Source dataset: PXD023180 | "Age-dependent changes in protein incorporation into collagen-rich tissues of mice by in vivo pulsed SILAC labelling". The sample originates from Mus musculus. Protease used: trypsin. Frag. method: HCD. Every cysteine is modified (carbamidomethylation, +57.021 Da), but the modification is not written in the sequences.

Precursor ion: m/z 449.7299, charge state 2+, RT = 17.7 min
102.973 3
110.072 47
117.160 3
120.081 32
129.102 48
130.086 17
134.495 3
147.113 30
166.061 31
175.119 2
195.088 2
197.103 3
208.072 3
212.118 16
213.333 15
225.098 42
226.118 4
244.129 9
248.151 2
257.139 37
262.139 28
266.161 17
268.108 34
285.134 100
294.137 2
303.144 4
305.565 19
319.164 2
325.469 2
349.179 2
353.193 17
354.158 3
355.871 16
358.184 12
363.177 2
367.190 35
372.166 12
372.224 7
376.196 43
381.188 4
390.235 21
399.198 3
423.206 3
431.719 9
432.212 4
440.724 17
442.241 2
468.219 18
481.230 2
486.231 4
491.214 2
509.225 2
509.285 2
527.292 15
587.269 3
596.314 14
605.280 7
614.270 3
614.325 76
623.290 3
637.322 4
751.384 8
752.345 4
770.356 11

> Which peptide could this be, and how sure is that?
FHSHKDK - very strong

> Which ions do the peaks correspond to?
* 110.072 = imm(H)
* 120.081 = imm(F)
* 129.102 = y1-H2O
* 130.086 = y1-NH3
* 147.113 = y1
* 197.103 = int HS-CO
* 225.098 = int HS
* 244.129 = y2-H2O
* 257.139 = a2
* 262.139 = y2
* 266.161 = int HK
* 285.134 = b2
* 319.164 = b5++
* 353.193 = int SHK
* 354.158 = b3-H2O
* 367.190 = y6-H2O++
* 372.166 = b3
* 372.224 = y3-H2O
* 376.196 = y6++
* 381.188 = int HKD
* 390.235 = y3
* 440.724 = p-H2O++
* 468.219 = int SHKD
* 481.230 = a4
* 491.214 = b4-H2O
* 509.225 = b4
* 509.285 = y4-H2O
* 527.292 = y4
* 596.314 = y5-H2O
* 614.325 = y5
* 637.322 = b5
* 751.384 = y6
* 752.345 = b6

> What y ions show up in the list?
y1, y2, y3, y4, y5 and y6.